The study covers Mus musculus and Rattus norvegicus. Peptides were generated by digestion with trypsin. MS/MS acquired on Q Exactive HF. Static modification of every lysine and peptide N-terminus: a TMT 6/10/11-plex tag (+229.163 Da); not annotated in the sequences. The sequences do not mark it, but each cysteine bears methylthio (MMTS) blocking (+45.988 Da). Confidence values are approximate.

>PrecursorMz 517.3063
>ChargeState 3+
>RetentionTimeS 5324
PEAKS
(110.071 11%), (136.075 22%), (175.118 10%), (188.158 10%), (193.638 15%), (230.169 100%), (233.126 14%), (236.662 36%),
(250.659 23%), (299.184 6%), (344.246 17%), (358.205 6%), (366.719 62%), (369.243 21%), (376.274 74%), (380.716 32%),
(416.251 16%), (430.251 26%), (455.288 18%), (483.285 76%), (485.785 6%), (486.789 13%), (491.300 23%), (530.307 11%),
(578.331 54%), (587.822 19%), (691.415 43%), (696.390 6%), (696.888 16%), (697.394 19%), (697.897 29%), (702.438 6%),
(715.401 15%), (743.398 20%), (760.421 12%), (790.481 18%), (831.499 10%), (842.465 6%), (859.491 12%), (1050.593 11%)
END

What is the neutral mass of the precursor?
That works out to 1548.897 Da: (m/z − 1.00728) × 3.

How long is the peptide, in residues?
Its length is 9 residues.

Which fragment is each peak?
376.274 y1 +K, 491.300 y2 +D, 578.331 y3 +S, 691.415 y4 +L, 790.481 y5 +V, 1050.593 y7 +PY, 193.638 b1²⁺ +R, 250.659 b2²⁺ +N, 299.184 b3²⁺ +P, 760.421 b4 +Y, 380.716 b4²⁺, 859.491 b5 +V, 430.251 b5²⁺, 486.789 b6²⁺ +L, 530.307 b7²⁺ +S, 587.822 b8²⁺ +D, 483.285 b2-NH3, 743.398 b4-NH3, 842.465 b5-NH3, 831.499 a5, 136.075 Y immonium, 230.169 cleaved tag

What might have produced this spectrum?
RNPYVLSDK
How sure: firm, 99%

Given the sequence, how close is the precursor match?
The calculated m/z equals 517.3083; accordingly, the error equals -3.8 ppm.

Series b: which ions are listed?
b1, b2, b3, b4, b5, b6, b7 and b8.

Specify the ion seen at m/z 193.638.
The peak at m/z 193.638 belongs to b1²⁺, i.e. the first residue (R), charge 2+.

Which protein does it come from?
Leucyl-cystinyl aminopeptidase (Lnpep, Q8C129, Mus musculus), residues 718 to 726; number of other genes with the same peptide: 1.